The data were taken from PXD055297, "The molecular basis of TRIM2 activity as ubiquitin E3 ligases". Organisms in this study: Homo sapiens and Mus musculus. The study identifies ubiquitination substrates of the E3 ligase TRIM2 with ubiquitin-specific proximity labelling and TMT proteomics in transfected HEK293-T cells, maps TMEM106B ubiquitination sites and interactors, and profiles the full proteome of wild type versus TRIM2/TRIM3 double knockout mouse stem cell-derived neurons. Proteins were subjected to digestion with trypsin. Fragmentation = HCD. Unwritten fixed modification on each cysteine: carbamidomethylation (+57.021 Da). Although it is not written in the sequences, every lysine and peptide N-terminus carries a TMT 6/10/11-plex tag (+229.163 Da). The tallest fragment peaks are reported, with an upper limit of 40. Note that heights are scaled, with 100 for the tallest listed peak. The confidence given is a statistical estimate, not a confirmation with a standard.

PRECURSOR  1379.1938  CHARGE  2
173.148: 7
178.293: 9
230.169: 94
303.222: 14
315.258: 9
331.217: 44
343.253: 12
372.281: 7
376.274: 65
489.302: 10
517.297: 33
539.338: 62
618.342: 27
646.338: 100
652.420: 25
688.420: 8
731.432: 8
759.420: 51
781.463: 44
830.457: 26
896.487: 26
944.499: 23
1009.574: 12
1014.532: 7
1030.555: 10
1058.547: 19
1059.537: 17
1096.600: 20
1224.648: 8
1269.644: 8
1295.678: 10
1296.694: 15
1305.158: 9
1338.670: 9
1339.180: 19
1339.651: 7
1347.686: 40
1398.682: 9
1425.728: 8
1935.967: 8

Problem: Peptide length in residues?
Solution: Residue count: 19.

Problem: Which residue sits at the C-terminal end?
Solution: K (lysine).

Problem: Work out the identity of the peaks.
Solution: 230.169 = intact tag; 303.222 = a1; 331.217 = b1; 376.274 = y1; 489.302 = a2; 517.297 = b2; 539.338 = y2; 618.342 = a3; 646.338 = b3; 652.420 = y3; 759.420 = b4; 781.463 = y4; 830.457 = b5; 896.487 = y5; 944.499 = b6; 1009.574 = y6; 1058.547 = b7; 1096.600 = y7; 1269.644 = b9-64; 1398.682 = b10-64

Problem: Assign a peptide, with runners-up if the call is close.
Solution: TWELANNM(ox)QEAQSIDEIYK
Match confidence: 99%

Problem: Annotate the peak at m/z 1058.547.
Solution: The signal at m/z 1058.547 is annotated b7: the first 7 residues (TWELANN), charge 1+.

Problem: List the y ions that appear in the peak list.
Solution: y1, y2, y3, y4, y5, y6 and y7.

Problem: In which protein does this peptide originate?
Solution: COP9 signalosome complex subunit 5 (COPS5, Q92905, Homo sapiens), residues 12 to 30 (shared; other genes: 1).